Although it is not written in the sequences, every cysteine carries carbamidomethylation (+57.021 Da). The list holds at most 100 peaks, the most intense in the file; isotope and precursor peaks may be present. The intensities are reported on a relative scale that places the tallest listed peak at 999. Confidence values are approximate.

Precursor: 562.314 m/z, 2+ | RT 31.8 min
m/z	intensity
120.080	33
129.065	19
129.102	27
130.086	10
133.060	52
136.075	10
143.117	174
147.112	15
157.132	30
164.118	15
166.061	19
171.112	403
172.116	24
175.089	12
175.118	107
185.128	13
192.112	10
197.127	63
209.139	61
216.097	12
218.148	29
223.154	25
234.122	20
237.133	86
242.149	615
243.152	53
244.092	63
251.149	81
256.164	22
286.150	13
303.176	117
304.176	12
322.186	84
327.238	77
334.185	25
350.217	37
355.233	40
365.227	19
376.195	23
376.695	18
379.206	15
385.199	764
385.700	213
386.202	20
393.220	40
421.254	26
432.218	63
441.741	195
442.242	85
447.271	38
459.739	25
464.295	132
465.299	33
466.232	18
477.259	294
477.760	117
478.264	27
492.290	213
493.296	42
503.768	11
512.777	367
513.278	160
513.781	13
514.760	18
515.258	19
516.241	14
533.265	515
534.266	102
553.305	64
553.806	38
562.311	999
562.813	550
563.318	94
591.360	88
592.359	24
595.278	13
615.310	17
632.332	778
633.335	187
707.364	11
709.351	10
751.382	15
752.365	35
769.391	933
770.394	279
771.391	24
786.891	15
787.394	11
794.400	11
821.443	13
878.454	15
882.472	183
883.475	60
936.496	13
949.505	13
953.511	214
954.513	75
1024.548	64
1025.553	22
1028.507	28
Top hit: VAALHVTEGAR
Assignment confidence: 99%
Mods: none; Molecular formula: C48H82N16O15; Calculated mass: 1122.6146 Da; Cleavages seen: 9 of 10; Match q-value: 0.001; Protein: Large ribosomal subunit protein eL18 (rpl-18, O45946); Residues the ladder does not order: G9-A10
Peak assignments: parent++ = 562.311 | y7 = 769.391 | y6 = 632.332 | y7++ = 385.199 | b3 = 242.149 | parent++ 13C = 562.813 | y5 = 533.265 | b2 = 171.112 | y10++ = 512.777 | y9++ = 477.259 | y7 13C = 770.394 | y9 = 953.511 | b5 = 492.290 | y7++ 13C = 385.700 | y8++ = 441.741 | y6 13C = 633.335 | y8 = 882.472 | a2 = 143.117 | y10++ 13C = 513.278 | a5 = 464.295 | y9++ 13C = 477.760 | y3 = 303.176 | y1 = 175.118 | y5 13C = 534.266 | parent++ 13C2 = 563.318 | b6 = 591.360 | internal-HV = 237.133 | y8++ 13C = 442.242 | internal-ALH = 322.186 | internal-LH = 251.149 | a4 = 327.238 | y9 13C = 954.513 | parent-H2O++ = 553.305 | y10 = 1024.548 | y4 = 432.218 | internal-HV-CO = 209.139 | y8 13C = 883.475 | b3 13C = 243.152 | b5 13C = 493.296 | b4 = 355.233 | internal-AALH = 393.220 | parent-H2O++ 13C = 553.806 | internal-LHV = 350.217 | y7-NH3 = 752.365 | a5 13C = 465.299 | internal-AL-CO = 157.132 | y9++ 13C2 = 478.264 | internal-ALHV = 421.254 | internal-LH-CO = 223.154 | b6 13C = 592.359 | b2 13C = 172.116 | y7 13C2 = 771.391 | y7-H2O++ = 376.195 | y10 13C = 1025.553 | internal-AAL = 256.164 | y7++ 13C2 = 386.202 | internal-GA = 129.065 | y5-H2O = 515.258 | y7-H2O++ 13C = 376.695 | y6-NH3 = 615.310 | y7-H2O = 751.382 | y5-NH3 = 516.241 | y10++ 13C2 = 513.781 | internal-AL = 185.128 | b8 = 821.443 | b10 = 949.505 | y3-NH3 = 286.150 | y10-H2O++ = 503.768

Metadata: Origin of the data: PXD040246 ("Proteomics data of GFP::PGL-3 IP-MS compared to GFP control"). Sample from Caenorhabditis elegans. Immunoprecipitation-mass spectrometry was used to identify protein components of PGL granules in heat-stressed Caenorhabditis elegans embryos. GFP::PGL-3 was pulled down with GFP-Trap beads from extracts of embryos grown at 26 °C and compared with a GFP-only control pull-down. Sample details: material: embryos; treatment: heat stress (26 °C); extract: GFP-Trap immunoprecipitation. Proteins were proteolysed with trypsin. Peptides were fragmented with HCD and the spectra were recorded on Orbitrap Exploris 480.